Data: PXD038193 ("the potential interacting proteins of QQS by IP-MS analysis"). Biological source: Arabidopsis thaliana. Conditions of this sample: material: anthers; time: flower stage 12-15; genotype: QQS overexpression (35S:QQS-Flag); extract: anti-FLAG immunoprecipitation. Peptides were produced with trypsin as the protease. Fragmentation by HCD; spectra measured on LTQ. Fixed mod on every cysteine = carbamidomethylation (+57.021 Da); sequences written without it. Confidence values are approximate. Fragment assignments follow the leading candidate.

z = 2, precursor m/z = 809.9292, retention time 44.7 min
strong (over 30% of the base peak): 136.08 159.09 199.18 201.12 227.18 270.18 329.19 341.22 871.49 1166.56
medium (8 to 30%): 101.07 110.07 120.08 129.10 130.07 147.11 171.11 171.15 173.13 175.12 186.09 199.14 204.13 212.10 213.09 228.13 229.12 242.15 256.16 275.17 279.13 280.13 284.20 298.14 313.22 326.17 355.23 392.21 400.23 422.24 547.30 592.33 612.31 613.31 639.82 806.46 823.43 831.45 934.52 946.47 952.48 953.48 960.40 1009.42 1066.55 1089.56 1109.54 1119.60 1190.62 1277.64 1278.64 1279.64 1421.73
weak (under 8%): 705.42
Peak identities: 147.11 is y1 +K | 204.13 is y2 +G | 275.17 is y3 +A | 871.49 is y9 | 1089.56 is y11 +SM | 229.12 is b2 +EV | 129.10 is y1-H2O | 298.14 is b3-H2O | 201.12 is a2
Possible sequences:
#1 EVSLTSMPLTADVAGK: 90%
Calculated mass: 1617.8284 Da | Bonds covered: 6 of 15 | Measured neutral mass: 1617.844 Da | Order not shown by the fragments: E1-V2, S3-T5, S6-M7, P8-V13
Likely interfering peptide: LLNPDLEGSGSLFAGK/2 at m/z 809.43, with 227.18 is b2 | 341.22 is b3 | 422.24 is y4 | 823.43 is y9 | 952.48 is y10 | 1277.64 is y13